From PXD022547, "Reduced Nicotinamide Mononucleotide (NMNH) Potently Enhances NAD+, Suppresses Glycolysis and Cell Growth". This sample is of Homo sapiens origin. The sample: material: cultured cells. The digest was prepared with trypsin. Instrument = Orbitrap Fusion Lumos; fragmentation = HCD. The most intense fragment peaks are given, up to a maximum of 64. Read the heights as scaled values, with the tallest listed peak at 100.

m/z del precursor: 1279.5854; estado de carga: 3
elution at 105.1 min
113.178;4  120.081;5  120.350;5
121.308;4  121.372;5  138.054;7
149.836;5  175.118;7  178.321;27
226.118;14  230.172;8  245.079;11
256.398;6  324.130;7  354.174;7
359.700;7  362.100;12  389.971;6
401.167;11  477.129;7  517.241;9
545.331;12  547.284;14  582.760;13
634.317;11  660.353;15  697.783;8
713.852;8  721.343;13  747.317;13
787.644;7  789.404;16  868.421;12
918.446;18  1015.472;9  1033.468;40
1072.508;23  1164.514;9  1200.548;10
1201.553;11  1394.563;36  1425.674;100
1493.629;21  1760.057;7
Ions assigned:
| m/z | ion |
|---|---|
| 175.118 | y1 +R |
| 547.284 | y5 |
| 634.317 | y6 +S |
| 721.343 | y7 +S |
| 868.421 | y8 +F |
| 1015.472 | y9 +F |
| 1072.508 | y10 +G |
| 1200.548 | y11 +Q |
| 1425.674 | y13 +PQ |
| 545.331 | b3 +[TMT6plex]-ALM |
| 660.353 | b4 +D |
| 789.404 | b5 +E |
| 918.446 | b6 +E |
| 1033.468 | b7 +D |
| 1164.514 | b8 +M |
| 1394.563 | b10 +DD |
| 1493.629 | b11 +V |
| 226.118 | internal PQ |
| 354.174 | internal PQQ |
| 362.100 | internal DMD |
| 401.167 | internal VDAD |
| 477.129 | internal DMDD |
| 120.081 | immonium F |
| 230.172 | intact tag |
| 1201.553 | y11 isotope |
Proposed sequence: [TMT6plex]-ALMDEEDMDDVVDADEYLIPQQGFFSSPSTSR
How sure: 99%
Formula: C162[13C]4H251N38[15N]O61S2
Calculated mass: 3835.7284 Da
Mass error: +1.6 ppm
Explained intensity: 74%
Cleavages seen: 17 of 31
Measured neutral mass: 3835.734 Da